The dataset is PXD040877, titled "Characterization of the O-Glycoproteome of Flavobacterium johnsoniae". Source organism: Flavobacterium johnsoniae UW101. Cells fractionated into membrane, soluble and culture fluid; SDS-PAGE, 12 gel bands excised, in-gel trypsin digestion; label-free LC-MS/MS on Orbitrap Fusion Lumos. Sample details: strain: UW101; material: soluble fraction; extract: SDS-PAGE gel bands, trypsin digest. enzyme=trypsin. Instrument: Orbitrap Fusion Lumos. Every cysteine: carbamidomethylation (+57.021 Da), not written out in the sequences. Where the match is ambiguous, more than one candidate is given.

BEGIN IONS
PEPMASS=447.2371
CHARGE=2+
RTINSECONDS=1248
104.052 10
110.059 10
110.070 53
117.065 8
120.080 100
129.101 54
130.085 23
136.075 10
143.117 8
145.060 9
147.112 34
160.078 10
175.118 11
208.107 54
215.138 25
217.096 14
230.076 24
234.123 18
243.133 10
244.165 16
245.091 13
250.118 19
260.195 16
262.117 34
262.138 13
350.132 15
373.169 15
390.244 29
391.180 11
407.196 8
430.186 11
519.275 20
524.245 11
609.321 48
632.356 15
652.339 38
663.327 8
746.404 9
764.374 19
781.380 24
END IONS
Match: FNIKEDK
Reliability: 99%
PTMs: none | Mass error: -6.5 ppm | Intensity explained: 41% | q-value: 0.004 | From protein: Beta-lactamase domain protein (Fjoh_4881, A5FA92) | Location: 373-379 | Observed mass: 892.460 Da | Residues the ladder does not order: none
Matched peaks: {"120.080": "imm. F", "129.101": "y1-H2O", "130.085": "y1-NH3", "147.112": "y1", "234.123": "a2", "245.091": "b2-NH3", "262.117": "b2", "262.138": "y2", "373.169": "y3-H2O", "391.180": "y3", "519.275": "y4", "632.356": "y5", "746.404": "y6"}